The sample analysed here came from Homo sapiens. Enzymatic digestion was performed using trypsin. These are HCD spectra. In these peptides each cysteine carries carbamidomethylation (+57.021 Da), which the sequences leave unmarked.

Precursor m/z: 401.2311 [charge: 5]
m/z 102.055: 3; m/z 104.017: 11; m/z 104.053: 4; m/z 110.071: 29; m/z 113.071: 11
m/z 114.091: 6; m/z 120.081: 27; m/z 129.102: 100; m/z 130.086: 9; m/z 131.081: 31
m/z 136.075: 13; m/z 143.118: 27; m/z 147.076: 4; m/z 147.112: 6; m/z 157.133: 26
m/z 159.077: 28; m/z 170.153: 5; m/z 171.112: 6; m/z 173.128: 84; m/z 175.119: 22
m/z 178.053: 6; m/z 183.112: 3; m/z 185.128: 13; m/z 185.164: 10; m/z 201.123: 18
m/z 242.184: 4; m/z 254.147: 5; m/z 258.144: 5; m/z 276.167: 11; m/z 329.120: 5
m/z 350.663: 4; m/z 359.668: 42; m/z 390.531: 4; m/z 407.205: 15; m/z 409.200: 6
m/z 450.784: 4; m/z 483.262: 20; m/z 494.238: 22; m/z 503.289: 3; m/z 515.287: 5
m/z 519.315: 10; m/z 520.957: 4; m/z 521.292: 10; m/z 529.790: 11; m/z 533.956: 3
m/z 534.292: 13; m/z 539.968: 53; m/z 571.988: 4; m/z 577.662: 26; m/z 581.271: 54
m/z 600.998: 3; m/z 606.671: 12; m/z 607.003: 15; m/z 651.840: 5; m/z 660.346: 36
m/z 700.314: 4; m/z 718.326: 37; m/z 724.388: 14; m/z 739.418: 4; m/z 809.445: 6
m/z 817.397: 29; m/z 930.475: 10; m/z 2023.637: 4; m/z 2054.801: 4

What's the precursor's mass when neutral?
2001.119 Da, which is the difference m/z − 1.00728 multiplied by 5.

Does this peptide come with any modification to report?
No modification to report.

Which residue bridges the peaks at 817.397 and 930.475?
With a residue mass of 113.084, leucine or isoleucine (L/I) matches the gap of 113.078.

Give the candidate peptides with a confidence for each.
{"LASLGLKFNKIVHSSMTR": "confident"}

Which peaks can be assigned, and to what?
imm(M) = 104.053, imm(H) = 110.071, imm(F) = 120.081, internal-AS-28 = 131.081, internal-LG-28 = 143.118, a2 = 157.133, internal-AS = 159.077, internal-LG = 171.112, internal-SL-28 = 173.128, y1 = 175.119, internal-SL-18 = 183.112, b2 = 185.128, internal-SL = 201.123, internal-LK = 242.184, b3-18 = 254.147, internal-SLG = 258.144, y2 = 276.167, y6-18(2+) = 350.663, y6(2+) = 359.668, y3 = 407.205, y7(2+) = 409.200, y12(3+) = 483.262, y4 = 494.238, y13(3+) = 520.957, y9(2+) = 529.790, y14(3+) = 539.968, y15(3+) = 577.662, y5 = 581.271, y16(3+) = 606.671, y16(3+) isotope = 607.003, y11-17(2+) = 651.840, y11(2+) = 660.346, y6-18 = 700.314, y6 = 718.326, y12(2+) = 724.388, y14(2+) = 809.445, y7 = 817.397, y8 = 930.475

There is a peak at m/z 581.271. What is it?
The m/z 581.271 peak is y5, meaning the last 5 residues (SSMTR), charge 1+.

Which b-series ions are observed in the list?
b2.